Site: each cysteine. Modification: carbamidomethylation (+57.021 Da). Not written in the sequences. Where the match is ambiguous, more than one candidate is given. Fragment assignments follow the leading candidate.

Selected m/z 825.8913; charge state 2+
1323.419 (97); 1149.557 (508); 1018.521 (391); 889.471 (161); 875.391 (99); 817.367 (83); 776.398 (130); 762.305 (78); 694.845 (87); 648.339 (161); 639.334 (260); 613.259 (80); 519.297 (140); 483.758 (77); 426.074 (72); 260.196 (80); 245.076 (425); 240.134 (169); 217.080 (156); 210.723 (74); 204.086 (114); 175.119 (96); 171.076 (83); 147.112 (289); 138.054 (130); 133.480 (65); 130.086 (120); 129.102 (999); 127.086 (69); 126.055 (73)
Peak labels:
m/z 147.112: y1
m/z 260.196: y2
m/z 519.297: y4
m/z 648.339: y5
m/z 776.398: y6
m/z 889.471: y7
m/z 1018.521: y8
m/z 1149.557: y9
m/z 639.334: y10(2+)
m/z 245.076: b2
m/z 762.305: b6
m/z 875.391: b7
m/z 129.102: y1-18
m/z 130.086: y1-17
m/z 694.845: y11-18(2+)
m/z 217.080: a2
m/z 817.367: parent-17(2+)
First choice: DEEKMEIQEMQLK - weak, 50%; DEEKMELQEMQLK - weak, 50%
These differ only by I and L, which have the same mass.
Observed mass: 1649.768 Da

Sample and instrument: Derived from Homo sapiens. The sample: material: saphenous vein tissue; clinical group: normal saphenous vein; extract: 4 M guanidine hydrochloride extract. The proteins were cleaved with trypsin. Fragmentation | HCD.